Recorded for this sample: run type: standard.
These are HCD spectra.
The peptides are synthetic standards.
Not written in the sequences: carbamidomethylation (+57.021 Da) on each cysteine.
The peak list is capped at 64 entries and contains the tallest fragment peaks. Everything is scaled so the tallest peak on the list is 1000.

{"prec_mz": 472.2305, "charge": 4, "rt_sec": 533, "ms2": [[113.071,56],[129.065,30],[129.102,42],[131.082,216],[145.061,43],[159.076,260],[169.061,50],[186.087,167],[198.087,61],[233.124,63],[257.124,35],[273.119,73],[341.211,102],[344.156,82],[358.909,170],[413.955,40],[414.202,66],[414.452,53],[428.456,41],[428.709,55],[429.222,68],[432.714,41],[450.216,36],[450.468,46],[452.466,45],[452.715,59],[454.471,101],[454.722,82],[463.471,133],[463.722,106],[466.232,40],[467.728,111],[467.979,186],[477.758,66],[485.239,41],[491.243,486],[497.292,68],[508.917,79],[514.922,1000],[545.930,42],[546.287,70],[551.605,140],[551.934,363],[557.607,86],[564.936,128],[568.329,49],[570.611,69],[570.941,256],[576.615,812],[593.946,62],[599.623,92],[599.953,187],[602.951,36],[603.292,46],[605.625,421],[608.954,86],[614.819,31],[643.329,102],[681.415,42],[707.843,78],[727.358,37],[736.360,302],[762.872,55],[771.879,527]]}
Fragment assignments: 497.292 (y4); 568.329 (y5); 681.415 (y6); 341.211 (y6++); 477.758 (y9++); 546.287 (y10++); 614.819 (y11++); 643.329 (y12++); 429.222 (y12+++); 707.843 (y13++); 736.360 (y14++); 491.243 (y14+++); 771.879 (y15++); 514.922 (y15+++); 557.607 (y16+++); 576.615 (y17+++); 432.714 (y17++++); 605.625 (y18+++); 454.471 (y18++++); 159.076 (b2); 344.156 (b4); 129.102 (y1-H2O); 727.358 (y14-H2O++); 762.872 (y15-H2O++); 198.087 (b3-H2O); 131.082 (a2); 467.728 (p-H2O++++); 129.065 (int. AG); 145.061 (int. SG); 186.087 (int. GQ); 257.124 (int. GQA); 273.119 (int. SGQ); 454.722 (y18++++ iso1); 467.979 (p-H2O++++ iso1)
Peptide call: ASGQAGEGHHTGDLAHRGK, probability 99%
Elemental formula: C76H120N30O27; Precursor mass error: -0.5 ppm; Matched intensity: 69%; Backbone bonds with an ion: 13 of 18